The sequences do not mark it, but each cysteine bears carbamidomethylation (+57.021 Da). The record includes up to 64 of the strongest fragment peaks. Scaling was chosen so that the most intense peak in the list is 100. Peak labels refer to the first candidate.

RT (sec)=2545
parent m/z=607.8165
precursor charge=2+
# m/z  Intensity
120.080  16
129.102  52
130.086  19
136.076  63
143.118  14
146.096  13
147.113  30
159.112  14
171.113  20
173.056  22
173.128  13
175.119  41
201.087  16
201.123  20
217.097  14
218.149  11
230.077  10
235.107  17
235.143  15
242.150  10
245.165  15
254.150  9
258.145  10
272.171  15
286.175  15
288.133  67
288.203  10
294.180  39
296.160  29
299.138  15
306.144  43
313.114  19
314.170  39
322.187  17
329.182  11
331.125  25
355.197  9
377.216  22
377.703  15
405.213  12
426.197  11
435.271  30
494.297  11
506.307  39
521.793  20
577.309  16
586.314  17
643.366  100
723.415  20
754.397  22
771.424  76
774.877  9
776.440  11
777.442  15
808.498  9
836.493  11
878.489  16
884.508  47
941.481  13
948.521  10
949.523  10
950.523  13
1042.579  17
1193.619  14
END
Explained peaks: 175.119 [y1] | 288.203 [y2] | 435.271 [y3] | 506.307 [y4] | 643.366 [y5] | 322.187 [y5++] | 771.424 [y6] | 884.508 [y7] | 1042.579 [y9] | 521.793 [y9++] | 173.056 [b1] | 230.077 [b2] | 331.125 [b3] | 754.397 [y6-NH3] | 377.703 [y6-NH3++] | 313.114 [b3-H2O] | 426.197 [b4-H2O] | 120.080 [imm F]
Candidate peptides:
  [Carbamyl]-EGTLQHAFLR (confidence 99%)
PTMs: carbamylation on the N-terminus; Molecular formula: C53H83N17O16; Calculated mass: 1213.6204 Da; Share of listed intensity explained: 38%; Cleavages seen: 9 of 9; Organism: Homo sapiens; Precursor neutral mass: 1213.618 Da

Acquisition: Species sampled: Homo sapiens. Sample conditions: clinical group: histologically normal; time: fetal; material: testis; extract: basic reversed-phase peptide fractionation; method: basic reversed-phase fractionation, LTQ Orbitrap Elite; fraction: 06. The proteins were cleaved with trypsin. Fragmentation technique: HCD.